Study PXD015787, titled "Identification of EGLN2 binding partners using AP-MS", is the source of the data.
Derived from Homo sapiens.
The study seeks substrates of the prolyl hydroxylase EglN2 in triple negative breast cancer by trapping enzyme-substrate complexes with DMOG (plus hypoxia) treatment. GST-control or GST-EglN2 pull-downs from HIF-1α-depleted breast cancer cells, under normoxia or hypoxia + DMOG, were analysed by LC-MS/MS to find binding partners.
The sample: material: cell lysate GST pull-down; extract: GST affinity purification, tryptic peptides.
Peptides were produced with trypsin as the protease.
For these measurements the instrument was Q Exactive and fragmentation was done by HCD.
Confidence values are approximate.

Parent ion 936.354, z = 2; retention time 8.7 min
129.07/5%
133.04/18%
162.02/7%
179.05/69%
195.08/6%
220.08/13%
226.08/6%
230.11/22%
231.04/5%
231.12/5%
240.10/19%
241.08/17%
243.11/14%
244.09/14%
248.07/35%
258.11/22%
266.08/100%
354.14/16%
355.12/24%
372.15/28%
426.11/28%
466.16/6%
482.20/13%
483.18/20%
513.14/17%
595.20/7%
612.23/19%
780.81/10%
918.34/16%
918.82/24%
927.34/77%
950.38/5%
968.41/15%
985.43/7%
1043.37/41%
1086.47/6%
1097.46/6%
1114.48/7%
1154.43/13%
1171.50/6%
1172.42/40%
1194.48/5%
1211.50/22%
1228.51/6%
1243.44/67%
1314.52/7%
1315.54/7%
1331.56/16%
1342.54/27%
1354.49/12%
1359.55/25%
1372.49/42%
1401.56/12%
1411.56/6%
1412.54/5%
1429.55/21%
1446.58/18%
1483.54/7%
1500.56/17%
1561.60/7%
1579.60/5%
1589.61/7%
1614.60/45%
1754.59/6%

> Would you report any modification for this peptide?
Yes, modified as follows: carbamidomethylation on C14 and carbamidomethylation on C16.

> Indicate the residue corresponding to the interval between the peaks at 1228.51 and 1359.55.
The interval measures 131.04 and matches methionine (M), residue mass 131.04.

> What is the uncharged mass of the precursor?
The neutral mass is 1870.693 Da, from (m/z − 1.00728) × 2.

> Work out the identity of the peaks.
y1+ +C[Carbamidomethyl] = 179.05, y2+ +S = 266.08, y3+ +C[Carbamidomethyl] = 426.11, y4+ +S = 513.14, y9+ = 1043.37, y10+ +E = 1172.42, y11+ +A = 1243.44, y12+ +E = 1372.49, y13+ +Q = 1500.56, y14+ +N = 1614.60, b2+ +QE = 258.11, b3+ +N = 372.15, b8+ = 985.43, b9+ +E = 1114.48, b10+ +G = 1171.50, b11+ +G = 1228.51, b12+ +M = 1359.55, b13+ +S = 1446.58, y2-H2O+ = 248.07, y12-H2O+ = 1354.49, y13-NH3+ = 1483.54, b2-H2O+ = 240.10, b2-NH3+ = 241.08, b3-H2O+ = 354.14, b3-NH3+ = 355.12, b4-H2O+ = 482.20, b4-NH3+ = 483.18, b5-NH3+ = 612.23, b8-NH3+ = 968.41, b9-NH3+ = 1097.46, b11-NH3+ = 1211.50, b12-NH3+ = 1342.54, b13-NH3+ = 1429.55, b14-NH3+ = 1589.61, a2+ = 230.11, a12+ = 1331.56, p-H2O++ = 927.34, int(EN-H2O) = 226.08, int(NQ) = 243.11, int(EN) = 244.09, immonium C(cam) = 133.04

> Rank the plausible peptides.
#1 QENQEAEREGGMSC[Carbamidomethyl]SC[Carbamidomethyl] [99%]

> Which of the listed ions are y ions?
y1, y2, y3, y4, y9, y10, y11, y12, y13 and y14.

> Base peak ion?
m/z 266.08 is identified as y2+, representing the last 2 residues (SC), charge 1+.